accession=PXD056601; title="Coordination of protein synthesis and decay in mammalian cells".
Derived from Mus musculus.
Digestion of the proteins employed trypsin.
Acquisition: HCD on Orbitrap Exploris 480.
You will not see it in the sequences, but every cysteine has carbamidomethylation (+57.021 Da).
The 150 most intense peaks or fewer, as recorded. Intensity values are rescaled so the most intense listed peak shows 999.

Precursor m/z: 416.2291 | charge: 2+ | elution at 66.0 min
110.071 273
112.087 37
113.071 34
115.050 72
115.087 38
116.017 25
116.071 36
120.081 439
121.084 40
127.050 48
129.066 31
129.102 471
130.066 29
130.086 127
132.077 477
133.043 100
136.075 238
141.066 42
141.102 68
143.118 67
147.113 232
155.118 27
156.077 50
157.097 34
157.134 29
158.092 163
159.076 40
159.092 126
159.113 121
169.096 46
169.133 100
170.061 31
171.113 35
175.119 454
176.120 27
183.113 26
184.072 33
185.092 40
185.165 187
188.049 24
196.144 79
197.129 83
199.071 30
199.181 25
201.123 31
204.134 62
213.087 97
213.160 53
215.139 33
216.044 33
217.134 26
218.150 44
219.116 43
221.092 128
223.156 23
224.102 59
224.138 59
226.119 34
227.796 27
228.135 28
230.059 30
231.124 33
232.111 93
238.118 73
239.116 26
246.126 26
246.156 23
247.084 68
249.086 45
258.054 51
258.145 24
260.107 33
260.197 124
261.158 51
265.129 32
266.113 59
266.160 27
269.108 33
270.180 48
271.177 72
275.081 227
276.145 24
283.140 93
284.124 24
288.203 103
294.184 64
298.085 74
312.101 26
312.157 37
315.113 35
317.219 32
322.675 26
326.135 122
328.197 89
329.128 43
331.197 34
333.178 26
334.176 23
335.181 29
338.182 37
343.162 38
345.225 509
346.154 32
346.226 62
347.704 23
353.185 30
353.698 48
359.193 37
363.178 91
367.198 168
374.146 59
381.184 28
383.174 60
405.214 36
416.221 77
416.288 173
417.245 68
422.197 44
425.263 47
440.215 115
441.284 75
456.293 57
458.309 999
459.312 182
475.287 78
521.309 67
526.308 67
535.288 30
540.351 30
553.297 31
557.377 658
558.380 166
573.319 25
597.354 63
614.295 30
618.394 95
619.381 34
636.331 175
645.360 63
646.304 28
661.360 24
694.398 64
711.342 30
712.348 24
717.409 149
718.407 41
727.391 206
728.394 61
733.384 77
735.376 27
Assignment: NCVLGLR
ID confidence: confident
Runners-up: none close
Chemical formula: C34H62N12O10S | Theoretical neutral mass: 830.4433 Da | Mass error: +0.5 ppm | Bond coverage: 6 of 6 | Species: Mus musculus | Precursor neutral mass: 830.444 Da | Residues the ladder does not order: none
Annotation:
  175.119 y1
  288.203 y2
  345.225 y3
  458.309 y4
  557.377 y5
  717.409 y6
  275.081 b2
  374.146 b3
  158.092 y1-NH3
  271.177 y2-NH3
  328.197 y3-NH3
  441.284 y4-NH3
  540.351 y5-NH3
  258.054 b2-NH3
  247.084 a2
  346.154 a3
  270.180 int. VLG
  112.087 imm. R-NH3
  133.043 imm. C(cam)
  176.120 y1 iso1
  346.226 y3 iso1
  459.312 y4 iso1
  558.380 y5 iso1
  718.407 y6 iso1